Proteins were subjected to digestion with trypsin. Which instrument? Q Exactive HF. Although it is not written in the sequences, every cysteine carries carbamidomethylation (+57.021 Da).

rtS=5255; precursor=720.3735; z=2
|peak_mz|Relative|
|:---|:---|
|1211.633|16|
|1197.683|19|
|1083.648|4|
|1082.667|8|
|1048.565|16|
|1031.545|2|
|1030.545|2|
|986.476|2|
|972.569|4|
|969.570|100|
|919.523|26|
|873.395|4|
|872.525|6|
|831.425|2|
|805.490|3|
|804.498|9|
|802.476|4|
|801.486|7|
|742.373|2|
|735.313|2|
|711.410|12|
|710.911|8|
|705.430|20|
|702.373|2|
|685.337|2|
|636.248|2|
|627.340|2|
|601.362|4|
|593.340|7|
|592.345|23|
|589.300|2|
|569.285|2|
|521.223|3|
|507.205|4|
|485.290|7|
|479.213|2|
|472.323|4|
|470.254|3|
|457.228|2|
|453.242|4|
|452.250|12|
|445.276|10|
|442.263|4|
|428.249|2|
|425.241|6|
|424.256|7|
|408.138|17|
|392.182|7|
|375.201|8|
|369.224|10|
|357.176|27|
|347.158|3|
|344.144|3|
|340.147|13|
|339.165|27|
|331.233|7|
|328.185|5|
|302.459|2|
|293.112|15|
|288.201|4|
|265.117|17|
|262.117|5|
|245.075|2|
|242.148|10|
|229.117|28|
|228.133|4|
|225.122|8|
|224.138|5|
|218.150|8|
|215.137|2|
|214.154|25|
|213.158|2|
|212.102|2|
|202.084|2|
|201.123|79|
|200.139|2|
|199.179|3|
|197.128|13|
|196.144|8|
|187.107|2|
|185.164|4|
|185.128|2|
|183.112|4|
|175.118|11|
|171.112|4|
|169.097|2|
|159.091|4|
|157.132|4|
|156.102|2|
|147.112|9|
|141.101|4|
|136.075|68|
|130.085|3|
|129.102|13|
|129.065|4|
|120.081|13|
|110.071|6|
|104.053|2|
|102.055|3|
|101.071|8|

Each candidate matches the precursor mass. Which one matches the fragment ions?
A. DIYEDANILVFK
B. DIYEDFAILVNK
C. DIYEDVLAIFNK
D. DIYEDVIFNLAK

Select D (DIYEDVIFNLAK). The matched b and y ions number 9 for A, 9 for B, 12 for C and 15 for D.

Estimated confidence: 99%
Peak annotations: 102.055 (imm. E), 120.081 (imm. F), 129.102 (y1-H2O), 130.085 (y1-NH3), 136.075 (imm. Y), 147.112 (y1), 200.139 (y2-H2O), 201.123 (a2), 218.150 (y2), 229.117 (b2), 328.185 (internal DVI), 331.233 (y3), 344.144 (internal EDV), 375.201 (internal IFN), 392.182 (b3), 408.138 (internal YED), 428.249 (y4-NH3), 445.276 (y4), 457.228 (internal EDVI), 507.205 (internal YEDV), 521.223 (b4), 592.345 (y5), 636.248 (b5), 705.430 (y6), 735.313 (b6), 804.498 (y7), 919.523 (y8), 1030.545 (y9-H2O), 1031.545 (y9-NH3), 1048.565 (y9), 1211.633 (y10)
Likely interfering peptide: QIDIPATVEALLR, 2+, precursor 719.92. Ions: 175.118 (y1), 242.148 (b2), 288.201 (y2), 357.176 (b3), 472.323 (y4), 601.362 (y5), 801.486 (y7), 872.525 (y8), 969.570 (y9), 1197.683 (y11)